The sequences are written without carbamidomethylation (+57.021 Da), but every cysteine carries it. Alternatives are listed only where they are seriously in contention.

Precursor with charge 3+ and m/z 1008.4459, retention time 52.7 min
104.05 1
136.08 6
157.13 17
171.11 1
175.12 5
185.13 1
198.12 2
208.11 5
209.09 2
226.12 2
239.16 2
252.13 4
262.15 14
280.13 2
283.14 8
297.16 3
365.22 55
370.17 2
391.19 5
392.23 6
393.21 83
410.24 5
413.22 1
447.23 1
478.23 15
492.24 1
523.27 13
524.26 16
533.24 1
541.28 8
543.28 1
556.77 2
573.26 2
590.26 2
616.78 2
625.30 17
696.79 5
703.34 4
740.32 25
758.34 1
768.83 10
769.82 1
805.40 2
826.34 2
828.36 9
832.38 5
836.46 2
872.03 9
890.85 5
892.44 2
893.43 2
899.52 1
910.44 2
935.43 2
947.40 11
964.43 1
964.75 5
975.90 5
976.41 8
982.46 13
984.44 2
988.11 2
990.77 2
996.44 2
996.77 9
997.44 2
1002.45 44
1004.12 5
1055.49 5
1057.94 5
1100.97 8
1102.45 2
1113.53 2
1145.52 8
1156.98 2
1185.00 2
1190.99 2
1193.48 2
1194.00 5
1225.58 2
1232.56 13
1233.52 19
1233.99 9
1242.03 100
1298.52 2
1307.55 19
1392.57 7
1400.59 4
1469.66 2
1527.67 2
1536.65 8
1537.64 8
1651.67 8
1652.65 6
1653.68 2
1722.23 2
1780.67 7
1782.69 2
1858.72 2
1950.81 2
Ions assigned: 370.17 = y6 2+; 982.46 = y8 +KD; 1145.52 = y9 +Y; 573.26 = y9 2+; 1232.56 = y10 +S; 616.78 = y10 2+; 1392.57 = y11 +C; 696.79 = y11 2+; 740.32 = y12 2+ +S; 1536.65 = y13 +G; 768.83 = y13 2+; 1651.67 = y14 +D; 826.34 = y14 2+; 1780.67 = y15 +E; 890.85 = y15 2+; 947.40 = y16 2+ +L; 1950.81 = y17 +G; 975.90 = y17 2+; 1100.97 = y19 2+ +SY; 1193.48 = y21 2+ +GQ; 1242.03 = y22 2+ +P; 1307.55 = y23 2+ +M; 226.12 = b2 +QP; 297.16 = b3 +A; 410.24 = b4 +I; 541.28 = b5 +M; 910.44 = b9; 964.43 = y8-H2O; 1185.00 = y21-NH3 2+; 1233.52 = y22-NH3 2+; 1298.52 = y23-H2O 2+; 208.11 = b2-H2O; 209.09 = b2-NH3; 280.13 = b3-NH3; 392.23 = b4-H2O; 393.21 = b4-NH3; 523.27 = b5-H2O; 524.26 = b5-NH3; 805.40 = b8-H2O; 892.44 = b9-H2O; 893.43 = b9-NH3; 1055.49 = b10-H2O; 1225.58 = b12-H2O; 1469.66 = b14-H2O; 1527.67 = b15-NH3; 198.12 = a2; 1002.45 = precursor-H2O 3+; 157.13 = int(AI-CO); 171.11 = int(GL); 185.13 = int(AI); 283.14 = int(PGQ); 413.22 = int(PAIM); 478.23 = int(KDFS); 533.24 = int(PGQSY); 590.26 = int(PGQSYG); 104.05 = M immonium; 136.08 = Y immonium; 976.41 = y17 2+ isotope; 1537.64 = y13 isotope
Suggested sequence: QPAIMPGQSYGLEDGSCSYKDFSESRN
Assignment confidence: confident
Theoretical neutral mass: 3022.3073 Da
Mass error: +2.8 ppm
Taxon: Homo sapiens
Residues whose order the peaks leave open: Q1-P2, G7-Q8, K20-D21, F22-N27

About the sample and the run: Taxon: Homo sapiens. The sample: strain: Jurkat; extract: K-GG peptide immunoprecipitation; method: SILAC triple labelling (light/medium/heavy), basic reversed-phase fractionation; fraction: basic reversed-phase fraction 3. Acquired with HCD fragmentation.